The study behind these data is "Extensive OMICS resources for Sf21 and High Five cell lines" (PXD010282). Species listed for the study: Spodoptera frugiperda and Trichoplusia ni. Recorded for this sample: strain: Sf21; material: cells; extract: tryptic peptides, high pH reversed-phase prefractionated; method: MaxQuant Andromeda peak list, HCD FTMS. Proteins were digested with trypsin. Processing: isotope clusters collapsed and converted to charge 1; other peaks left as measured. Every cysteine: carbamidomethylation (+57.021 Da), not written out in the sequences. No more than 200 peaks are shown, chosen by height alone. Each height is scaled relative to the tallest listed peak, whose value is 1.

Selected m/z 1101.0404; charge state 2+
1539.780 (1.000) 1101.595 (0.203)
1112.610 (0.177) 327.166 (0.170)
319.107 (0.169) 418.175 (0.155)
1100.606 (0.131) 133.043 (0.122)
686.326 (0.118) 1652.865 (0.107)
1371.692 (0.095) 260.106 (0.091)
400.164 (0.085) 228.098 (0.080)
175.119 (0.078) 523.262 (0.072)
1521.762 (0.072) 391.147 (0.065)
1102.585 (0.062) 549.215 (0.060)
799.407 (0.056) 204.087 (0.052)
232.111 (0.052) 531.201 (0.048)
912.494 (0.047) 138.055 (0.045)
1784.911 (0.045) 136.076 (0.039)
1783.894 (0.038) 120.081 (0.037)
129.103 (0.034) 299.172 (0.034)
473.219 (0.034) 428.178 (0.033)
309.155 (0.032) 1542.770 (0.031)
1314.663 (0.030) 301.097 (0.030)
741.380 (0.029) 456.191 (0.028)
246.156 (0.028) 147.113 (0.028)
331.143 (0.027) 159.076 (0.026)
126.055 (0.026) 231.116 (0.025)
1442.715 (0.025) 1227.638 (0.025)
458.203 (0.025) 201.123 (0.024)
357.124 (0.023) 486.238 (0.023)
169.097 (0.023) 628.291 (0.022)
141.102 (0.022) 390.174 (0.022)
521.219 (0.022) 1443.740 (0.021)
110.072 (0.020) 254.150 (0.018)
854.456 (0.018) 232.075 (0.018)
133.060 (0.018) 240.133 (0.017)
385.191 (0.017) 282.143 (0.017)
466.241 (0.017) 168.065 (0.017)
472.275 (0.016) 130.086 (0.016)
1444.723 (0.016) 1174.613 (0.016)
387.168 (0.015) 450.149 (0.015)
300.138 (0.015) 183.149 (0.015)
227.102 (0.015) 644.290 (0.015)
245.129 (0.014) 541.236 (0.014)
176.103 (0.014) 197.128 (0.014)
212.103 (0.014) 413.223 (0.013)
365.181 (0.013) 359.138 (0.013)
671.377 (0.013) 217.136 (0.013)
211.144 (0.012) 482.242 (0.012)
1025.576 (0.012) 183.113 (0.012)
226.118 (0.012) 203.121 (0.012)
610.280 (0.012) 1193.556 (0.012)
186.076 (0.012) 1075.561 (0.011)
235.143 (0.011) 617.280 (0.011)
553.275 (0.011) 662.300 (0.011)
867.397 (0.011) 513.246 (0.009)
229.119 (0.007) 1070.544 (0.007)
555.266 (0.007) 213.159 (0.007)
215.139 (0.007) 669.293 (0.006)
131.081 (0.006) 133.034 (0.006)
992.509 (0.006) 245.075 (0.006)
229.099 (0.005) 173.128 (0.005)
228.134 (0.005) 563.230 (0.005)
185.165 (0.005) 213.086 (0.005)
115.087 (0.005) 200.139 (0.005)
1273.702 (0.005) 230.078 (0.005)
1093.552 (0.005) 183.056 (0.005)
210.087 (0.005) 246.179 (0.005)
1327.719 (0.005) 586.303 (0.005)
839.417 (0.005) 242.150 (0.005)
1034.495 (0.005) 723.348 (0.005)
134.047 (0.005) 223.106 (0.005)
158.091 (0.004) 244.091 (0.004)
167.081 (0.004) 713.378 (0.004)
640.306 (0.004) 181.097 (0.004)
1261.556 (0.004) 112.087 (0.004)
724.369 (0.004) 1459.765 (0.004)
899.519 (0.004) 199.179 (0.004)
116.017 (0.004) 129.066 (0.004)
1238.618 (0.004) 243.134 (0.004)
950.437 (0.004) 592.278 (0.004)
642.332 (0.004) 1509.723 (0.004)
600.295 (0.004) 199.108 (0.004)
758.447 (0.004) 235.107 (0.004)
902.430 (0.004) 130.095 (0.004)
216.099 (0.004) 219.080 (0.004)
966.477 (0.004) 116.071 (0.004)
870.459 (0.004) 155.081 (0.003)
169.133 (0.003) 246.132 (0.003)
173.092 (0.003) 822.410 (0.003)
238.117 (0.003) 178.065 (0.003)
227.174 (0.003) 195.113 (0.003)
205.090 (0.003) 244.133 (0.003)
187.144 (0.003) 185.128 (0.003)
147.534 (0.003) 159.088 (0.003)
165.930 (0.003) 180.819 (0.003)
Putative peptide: SACVMLPAGSDSLLIYGGFSR [high]
PTMs: only the fixed ones | Share of listed intensity explained: 63% | Observed mass: 2200.066 Da
Fragment assignments: 175.119 [y1]; 466.241 [y4]; 523.262 [y5]; 686.326 [y6]; 799.407 [y7]; 912.494 [y8]; 1025.576 [y9]; 1112.610 [y10]; 1227.638 [y11]; 1314.663 [y12]; 1371.692 [y13]; 1442.715 [y14]; 1539.780 [y15]; 1652.865 [y16]; 1783.894 [y17]; 159.076 [b2]; 319.107 [b3]; 418.175 [b4]; 549.215 [b5]; 662.300 [b6]; 158.091 [y1-NH3]; 669.293 [y6-NH3]; 1521.762 [y15-H2O]; 301.097 [b3-H2O]; 400.164 [b4-H2O]; 531.201 [b5-H2O]; 644.290 [b6-H2O]; 131.081 [a2]; 521.219 [a5]; 129.066 [int AG]; 141.102 [int PA-CO]; 169.097 [int PA]; 173.128 [int SL-CO]; 183.113 [int SL-H2O]; 183.149 [int LP-CO]; 199.179 [int LL-CO]; 201.123 [int SL]; 203.121 [int VM-CO]; 211.144 [int LP]; 216.099 [int AGS]; 226.118 [int PAG]; 227.174 [int LL]; 231.116 [int VM]; 232.075 [int AC]; 232.111 [int CV-CO]; 235.107 [int FS]; 260.106 [int CV]; 331.143 [int ACV]; 391.147 [int CVM]; 413.223 [int MLPA]; 428.178 [int PAGSD]; 112.087 [Imm-R-NH3]; 120.081 [Imm-F]; 133.043 [Imm-C(cam)]; 136.076 [Imm-Y]; 134.047 [Imm-C(cam) M+1]; 1784.911 [y17 M+1]